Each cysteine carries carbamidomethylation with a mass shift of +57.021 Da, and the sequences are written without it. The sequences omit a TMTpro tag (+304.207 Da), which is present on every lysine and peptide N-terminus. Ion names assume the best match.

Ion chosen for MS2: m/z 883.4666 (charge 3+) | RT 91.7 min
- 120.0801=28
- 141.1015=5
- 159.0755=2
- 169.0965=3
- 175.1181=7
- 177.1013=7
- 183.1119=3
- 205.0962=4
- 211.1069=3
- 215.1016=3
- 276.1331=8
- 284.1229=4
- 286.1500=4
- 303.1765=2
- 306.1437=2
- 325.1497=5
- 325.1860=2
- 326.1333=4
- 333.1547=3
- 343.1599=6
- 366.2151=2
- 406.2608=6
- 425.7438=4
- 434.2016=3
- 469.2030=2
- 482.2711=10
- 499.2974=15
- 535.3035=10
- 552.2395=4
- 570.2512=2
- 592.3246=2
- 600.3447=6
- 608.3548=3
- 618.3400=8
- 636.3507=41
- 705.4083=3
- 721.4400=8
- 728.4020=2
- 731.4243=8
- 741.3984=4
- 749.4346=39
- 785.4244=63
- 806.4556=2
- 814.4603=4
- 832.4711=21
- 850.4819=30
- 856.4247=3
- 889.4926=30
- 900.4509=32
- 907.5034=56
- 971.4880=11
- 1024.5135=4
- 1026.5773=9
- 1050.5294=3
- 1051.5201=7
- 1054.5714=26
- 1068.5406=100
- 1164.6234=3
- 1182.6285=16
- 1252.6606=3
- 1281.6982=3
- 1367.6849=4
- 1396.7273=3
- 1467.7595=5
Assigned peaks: 120.0801: imm(F) | 141.1015: PA-28 internal | 159.0755: TG internal | 169.0965: PA internal | 175.1181: y1 | 177.1013: GF-28 internal | 205.0962: GF internal | 215.1016: VD internal | 276.1331: FQ internal | 284.1229: PAN(deam) internal | 286.1500: y2-17 | 303.1765: y2 | 306.1437: TGF internal | 325.1860: PVQ internal | 333.1547: GFQ internal | 343.1599: QVD internal | 406.2608: b1 | 434.2016: TGFQ internal | 469.2030: PAN(deam)GQ internal | 482.2711: y4-17 | 499.2974: y4 | 535.3035: b2 | 570.2512: PAN(deam)GQT internal | 600.3447: y5 | 608.3548: a3 | 618.3400: b3-18 | 636.3507: b3 | 721.4400: a4 | 728.4020: y6 | 731.4243: b4-18 | 749.4346: b4 | 785.4244: y7 | 832.4711: b5-18 | 850.4819: b5 | 889.4926: b6-18 | 900.4509: y8 | 907.5034: b6 | 971.4880: y9 | 1026.5773: a7 | 1050.5294: y10-18 | 1051.5201: y10-17 | 1054.5714: b7 | 1068.5406: y10 | 1164.6234: b8-18 | 1182.6285: b8 | 1252.6606: y12 | 1281.6982: b9 | 1367.6849: y13 | 1396.7273: b10 | 1467.7595: b11
Ranked matches:
1. TETITGFQVDAIPAN(deam)GQTPVQR - 99%
Mods: deamidation on N15 | Monoisotopic mass: 2647.3778 Da | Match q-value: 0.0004 | Taxon: Mus musculus | Residues whose order the peaks leave open: P19-V20

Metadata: This one is from Mus musculus. Sample details: material: chondrocytes; extract: total protein (unenriched); fraction: 10. Protein digestion was performed with trypsin. The peptides were measured on Orbitrap Fusion Lumos.